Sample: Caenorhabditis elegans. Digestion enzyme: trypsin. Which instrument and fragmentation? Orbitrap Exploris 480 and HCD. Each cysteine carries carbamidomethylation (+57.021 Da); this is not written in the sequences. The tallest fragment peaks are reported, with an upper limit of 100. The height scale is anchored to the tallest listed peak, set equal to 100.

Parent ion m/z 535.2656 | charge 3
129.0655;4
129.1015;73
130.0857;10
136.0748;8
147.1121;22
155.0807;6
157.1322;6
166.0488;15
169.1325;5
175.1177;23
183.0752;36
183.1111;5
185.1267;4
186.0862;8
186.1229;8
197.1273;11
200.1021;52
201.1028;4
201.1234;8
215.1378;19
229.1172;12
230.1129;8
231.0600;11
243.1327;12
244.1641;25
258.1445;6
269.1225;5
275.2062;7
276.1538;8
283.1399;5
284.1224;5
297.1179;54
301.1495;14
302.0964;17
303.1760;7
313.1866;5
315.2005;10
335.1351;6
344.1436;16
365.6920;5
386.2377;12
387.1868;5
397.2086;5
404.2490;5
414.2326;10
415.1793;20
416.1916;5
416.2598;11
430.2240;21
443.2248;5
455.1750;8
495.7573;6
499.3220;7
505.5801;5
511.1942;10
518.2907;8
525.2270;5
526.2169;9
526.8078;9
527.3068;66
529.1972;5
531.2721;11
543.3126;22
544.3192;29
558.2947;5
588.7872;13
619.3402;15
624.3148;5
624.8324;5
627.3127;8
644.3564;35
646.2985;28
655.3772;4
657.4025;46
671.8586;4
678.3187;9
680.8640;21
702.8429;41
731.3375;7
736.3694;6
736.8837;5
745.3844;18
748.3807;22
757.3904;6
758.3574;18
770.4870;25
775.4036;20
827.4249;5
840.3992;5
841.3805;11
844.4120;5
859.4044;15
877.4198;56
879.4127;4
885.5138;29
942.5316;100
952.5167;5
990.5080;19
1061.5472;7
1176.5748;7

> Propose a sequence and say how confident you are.
AQLDDAIEETNKEK
Confidence: 99%
Could also be: none found

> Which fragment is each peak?
y1-H2O (129.1015), y7 (877.4198), b2 (200.1021), y12(2+) (702.8429), b2-NH3 (183.0752), y11(2+) (646.2985), y6 (748.3807), y1 (147.1121), int(LDDA) (415.1793), y8 (990.5080), y13-NH3(2+) (758.3574), int(DDA) (302.0964), int(LDD) (344.1436), y5 (619.3402), y7-H2O (859.4044), y10(2+) (588.7872), y3-H2O (386.2377), y9(2+) (531.2721), y1-NH3 (130.0857), b5-NH3 (526.2169), y2 (276.1538), y4 (518.2907), y10 (1176.5748), y9 (1061.5472), y2-H2O (258.1445), y8(2+) (495.7573), y3 (404.2490), b3 (313.1866), y6-H2O(2+) (365.6920), b5-H2O (525.2270), b2+i (201.1028)

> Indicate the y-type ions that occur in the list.
y1, y2, y3, y4, y5, y6, y7, y8, y9, y10, y11 and y12.

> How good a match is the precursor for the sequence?
The computed m/z is 535.2652; the error is therefore +0.8 ppm.